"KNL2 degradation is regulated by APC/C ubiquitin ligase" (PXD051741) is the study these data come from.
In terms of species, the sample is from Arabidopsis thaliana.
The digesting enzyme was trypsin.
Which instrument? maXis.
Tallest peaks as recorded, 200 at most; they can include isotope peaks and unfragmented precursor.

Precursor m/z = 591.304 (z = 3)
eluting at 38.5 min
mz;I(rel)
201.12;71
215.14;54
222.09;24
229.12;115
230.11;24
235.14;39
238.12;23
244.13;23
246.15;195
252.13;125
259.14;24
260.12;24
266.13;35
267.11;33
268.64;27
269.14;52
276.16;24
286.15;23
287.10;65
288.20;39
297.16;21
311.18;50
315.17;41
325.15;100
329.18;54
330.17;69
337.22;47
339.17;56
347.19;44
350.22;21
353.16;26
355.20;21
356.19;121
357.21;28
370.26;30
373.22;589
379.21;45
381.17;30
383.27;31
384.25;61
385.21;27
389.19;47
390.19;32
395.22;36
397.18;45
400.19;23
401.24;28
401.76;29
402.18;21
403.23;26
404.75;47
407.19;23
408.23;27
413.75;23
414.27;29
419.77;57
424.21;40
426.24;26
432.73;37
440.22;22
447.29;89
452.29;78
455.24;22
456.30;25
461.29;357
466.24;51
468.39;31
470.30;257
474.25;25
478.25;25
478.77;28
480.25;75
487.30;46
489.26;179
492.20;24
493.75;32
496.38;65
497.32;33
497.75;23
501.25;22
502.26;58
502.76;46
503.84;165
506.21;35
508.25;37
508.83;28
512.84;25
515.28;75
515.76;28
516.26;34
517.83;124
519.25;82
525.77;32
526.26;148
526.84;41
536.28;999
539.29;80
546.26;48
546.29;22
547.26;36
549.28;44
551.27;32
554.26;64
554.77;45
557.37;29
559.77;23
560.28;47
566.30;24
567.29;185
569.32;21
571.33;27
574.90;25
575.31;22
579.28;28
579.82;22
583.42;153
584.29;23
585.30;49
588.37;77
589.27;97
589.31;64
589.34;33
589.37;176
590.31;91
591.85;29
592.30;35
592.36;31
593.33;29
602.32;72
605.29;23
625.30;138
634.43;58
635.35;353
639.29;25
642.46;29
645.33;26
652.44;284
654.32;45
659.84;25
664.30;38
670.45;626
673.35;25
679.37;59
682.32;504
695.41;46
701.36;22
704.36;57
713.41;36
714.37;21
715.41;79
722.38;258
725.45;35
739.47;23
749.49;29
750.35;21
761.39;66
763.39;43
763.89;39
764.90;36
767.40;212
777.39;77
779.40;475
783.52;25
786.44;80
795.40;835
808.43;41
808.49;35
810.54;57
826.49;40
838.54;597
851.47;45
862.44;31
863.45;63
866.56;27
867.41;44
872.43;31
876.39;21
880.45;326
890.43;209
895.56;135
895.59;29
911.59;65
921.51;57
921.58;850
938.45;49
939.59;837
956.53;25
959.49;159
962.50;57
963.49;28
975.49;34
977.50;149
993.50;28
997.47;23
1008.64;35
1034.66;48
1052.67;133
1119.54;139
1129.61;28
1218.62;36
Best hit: DITSHAGLPTGSVYPTR, 0.99
Formula: C77H122N22O26 | Explained intensity: 39% | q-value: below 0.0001
Ions assigned: 536.28 y4+; 795.40 b8+; 373.22 y3+; 682.32 b7+; 779.40 y7+; 635.35 y5+; 880.45 y8+; 722.38 y6+; 767.40 a8+; 489.26 y9++; 959.49 y9-H2O+; 977.50 y9+; 526.26 a5+; 1119.54 b12-H2O+; 625.30 b6+; 356.19 y3-NH3+; 229.12 b2+; 519.25 y4-NH3+; 777.39 b8-H2O+; 480.25 y9-H2O++; 201.12 a2+; 330.17 b3+; 761.39 y7-H2O+; 554.26 b5+; 215.14 int(IT); 585.30 parent-H2O+++; 560.28 b12-H2O++; 379.21 int(HAGL); 397.18 int(TSHA); 654.32 a7+; 763.39 y15-H2O++; 763.89 y15-H2O++ 13C; 664.30 b7-H2O+; 266.13 int(HAG); 975.49 b10-H2O+; 525.77 b11++; 862.44 y8-H2O+; 1129.61 y11-H2O+; 993.50 b10+; 268.64 y4++; 353.16 int(SHAG); 259.14 y2-NH3+; 244.13 int(GSV); 355.20 y3-H2O+